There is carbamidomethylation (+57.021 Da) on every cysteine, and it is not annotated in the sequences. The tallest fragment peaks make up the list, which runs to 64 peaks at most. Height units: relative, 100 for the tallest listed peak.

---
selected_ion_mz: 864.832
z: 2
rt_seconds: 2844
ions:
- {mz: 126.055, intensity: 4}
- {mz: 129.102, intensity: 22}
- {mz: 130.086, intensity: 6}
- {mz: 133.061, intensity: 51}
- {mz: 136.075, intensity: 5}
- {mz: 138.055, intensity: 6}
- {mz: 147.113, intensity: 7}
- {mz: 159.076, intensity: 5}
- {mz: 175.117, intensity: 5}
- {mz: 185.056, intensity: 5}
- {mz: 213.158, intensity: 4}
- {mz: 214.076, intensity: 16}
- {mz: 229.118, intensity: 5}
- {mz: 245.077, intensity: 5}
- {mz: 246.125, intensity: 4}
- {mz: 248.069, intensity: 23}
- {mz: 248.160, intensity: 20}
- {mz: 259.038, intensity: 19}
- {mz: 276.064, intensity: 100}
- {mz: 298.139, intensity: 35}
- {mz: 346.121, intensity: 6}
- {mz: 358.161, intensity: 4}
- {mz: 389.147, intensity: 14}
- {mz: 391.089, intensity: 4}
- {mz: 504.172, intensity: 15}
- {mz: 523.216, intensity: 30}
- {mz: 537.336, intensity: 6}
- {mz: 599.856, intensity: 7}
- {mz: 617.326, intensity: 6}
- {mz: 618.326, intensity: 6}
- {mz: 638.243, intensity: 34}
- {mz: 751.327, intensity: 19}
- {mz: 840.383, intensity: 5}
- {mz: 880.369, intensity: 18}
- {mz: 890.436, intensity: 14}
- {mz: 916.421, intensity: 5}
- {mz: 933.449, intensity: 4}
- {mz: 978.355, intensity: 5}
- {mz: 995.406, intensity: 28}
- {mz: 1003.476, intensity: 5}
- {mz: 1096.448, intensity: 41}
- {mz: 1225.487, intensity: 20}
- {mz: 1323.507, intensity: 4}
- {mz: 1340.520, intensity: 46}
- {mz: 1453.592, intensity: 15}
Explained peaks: 147.113 (y1), 248.160 (y2), 523.216 (y4), 638.243 (y5), 751.327 (y6), 880.369 (y7), 995.406 (y8), 1096.448 (y9), 1225.487 (y10), 1340.520 (y11), 1453.592 (y12), 276.064 (b2), 389.147 (b3), 504.172 (b4), 129.102 (y1-18), 130.086 (y1-17), 248.069 (a2), 229.118 (int. LD), 245.077 (int. DE), 346.121 (int. DET), 358.161 (int. LDE), 391.089 (int. DCD)
Top candidate: DCLDETDELDCDTK - secure
Modifications: only the fixed ones | Calculated mass: 1727.6502 Da | Backbone bonds with an ion: 11 of 13 | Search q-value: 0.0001 | Observed mass: 1727.649 Da

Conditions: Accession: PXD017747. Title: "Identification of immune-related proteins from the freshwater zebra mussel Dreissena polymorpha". Organism of origin: Dreissena polymorpha. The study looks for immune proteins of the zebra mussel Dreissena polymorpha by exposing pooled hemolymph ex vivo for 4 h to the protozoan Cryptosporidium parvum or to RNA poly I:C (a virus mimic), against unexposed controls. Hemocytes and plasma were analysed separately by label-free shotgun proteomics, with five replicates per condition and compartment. Proteins were digested with trypsin. MS/MS acquired on Q Exactive HF.